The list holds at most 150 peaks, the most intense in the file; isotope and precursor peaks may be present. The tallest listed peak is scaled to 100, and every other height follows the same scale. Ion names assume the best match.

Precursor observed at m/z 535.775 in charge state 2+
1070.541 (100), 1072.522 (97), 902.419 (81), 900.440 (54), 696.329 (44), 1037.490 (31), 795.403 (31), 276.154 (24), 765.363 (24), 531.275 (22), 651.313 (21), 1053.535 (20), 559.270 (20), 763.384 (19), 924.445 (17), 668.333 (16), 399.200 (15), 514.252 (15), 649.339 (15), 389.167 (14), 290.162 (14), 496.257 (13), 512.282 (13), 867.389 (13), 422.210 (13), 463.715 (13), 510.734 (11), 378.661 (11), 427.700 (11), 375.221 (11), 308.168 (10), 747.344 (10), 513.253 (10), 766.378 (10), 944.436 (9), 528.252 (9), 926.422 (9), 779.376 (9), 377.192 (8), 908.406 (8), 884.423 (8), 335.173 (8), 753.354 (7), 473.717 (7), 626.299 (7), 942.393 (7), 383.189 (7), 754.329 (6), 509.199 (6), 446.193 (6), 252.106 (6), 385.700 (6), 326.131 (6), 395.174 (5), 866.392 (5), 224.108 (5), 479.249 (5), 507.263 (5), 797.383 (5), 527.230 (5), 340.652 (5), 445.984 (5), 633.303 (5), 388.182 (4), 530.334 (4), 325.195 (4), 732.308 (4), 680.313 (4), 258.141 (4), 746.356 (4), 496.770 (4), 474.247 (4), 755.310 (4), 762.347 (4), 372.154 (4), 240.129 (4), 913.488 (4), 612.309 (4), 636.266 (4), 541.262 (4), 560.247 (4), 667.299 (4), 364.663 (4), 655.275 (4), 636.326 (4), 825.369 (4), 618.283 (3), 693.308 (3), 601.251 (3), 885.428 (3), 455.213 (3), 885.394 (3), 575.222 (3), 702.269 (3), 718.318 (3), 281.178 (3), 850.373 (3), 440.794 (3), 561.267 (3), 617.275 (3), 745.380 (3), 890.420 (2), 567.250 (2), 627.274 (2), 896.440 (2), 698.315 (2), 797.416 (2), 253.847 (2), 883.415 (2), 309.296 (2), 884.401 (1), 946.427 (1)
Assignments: 276.154 [y2 +EK], 375.221 [y3 +V], 512.282 [y4 +H], 649.339 [y5 +H], 763.384 [y6 +N], 900.440 [y7 +H], 507.263 [y8^2+ +L], 308.168 [b3 +GLH], 422.210 [b4 +N], 559.270 [b5 +H], 696.329 [b6 +H], 795.403 [b7 +V], 924.445 [b8 +E], 258.141 [y2-H2O], 745.380 [y6-H2O], 746.356 [y6-NH3], 883.415 [y7-NH3], 290.162 [b3-H2O], 541.262 [b5-H2O], 531.275 [a5], 668.333 [a6], 896.440 [a8], 1070.541 [precursor], 389.167 [internal-HNH]
Proposed peptide: GLHNHHVEK [99%]
Modified residues: none; Theoretical neutral mass: 1069.5417 Da; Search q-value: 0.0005; Specificity: one end was not made by the enzyme; Residues whose order the peaks leave open: none

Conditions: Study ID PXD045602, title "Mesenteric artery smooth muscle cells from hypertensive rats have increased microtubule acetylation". Sample species: Rattus norvegicus. The protein sample was treated with trypsin for digestion. The experiment used timsTOF Pro as its mass spectrometer. Fragment peaks have been charge-reduced to 1+ wherever their charge could be determined.